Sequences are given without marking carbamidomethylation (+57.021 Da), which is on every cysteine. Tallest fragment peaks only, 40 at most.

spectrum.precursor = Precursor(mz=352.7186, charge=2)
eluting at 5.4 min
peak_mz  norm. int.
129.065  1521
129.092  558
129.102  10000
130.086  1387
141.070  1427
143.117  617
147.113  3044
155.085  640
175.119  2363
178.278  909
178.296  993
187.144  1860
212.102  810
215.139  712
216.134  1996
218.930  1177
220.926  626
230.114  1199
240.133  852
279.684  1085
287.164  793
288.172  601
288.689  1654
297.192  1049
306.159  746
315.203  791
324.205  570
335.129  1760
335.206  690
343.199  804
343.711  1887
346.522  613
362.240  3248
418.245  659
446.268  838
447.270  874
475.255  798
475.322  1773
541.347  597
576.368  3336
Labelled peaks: 147.113 y1 +K | 362.240 y3 +SK | 475.322 y4 +I | 576.368 y5 +T | 288.689 y5++ | 324.205 y6++ +A | 129.065 b2 +GA | 230.114 b3 +T | 343.199 b4 +I | 129.102 y1-H2O | 130.086 y1-NH3 | 279.684 y5-H2O++ | 315.203 y6-H2O++ | 212.102 b3-H2O | 343.711 precursor-H2O++
ID: GATISKK (confidence 0.98)
Mods: none
Calculated mass: 703.4228 Da
Precursor mass error: -0.3 ppm
Backbone bonds with an ion: 5 of 6
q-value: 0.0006
Protein match: Histone H2B type 1-A (H2bc1, P70696)
Residues: 8-14

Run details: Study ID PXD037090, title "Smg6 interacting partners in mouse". The biological material was derived from Mus musculus. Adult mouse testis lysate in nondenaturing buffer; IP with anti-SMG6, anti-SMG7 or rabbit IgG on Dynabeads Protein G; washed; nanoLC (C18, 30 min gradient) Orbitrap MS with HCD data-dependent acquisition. Sample details: material: chromatoid body from testis; genotype: control (Smg6 floxed, Ngn3-Cre negative); extract: DDX4 immunoprecipitation (chromatoid body isolation). The proteins had been digested by trypsin. Acquisition details: instrument LTQ Orbitrap Elite, fragmentation HCD.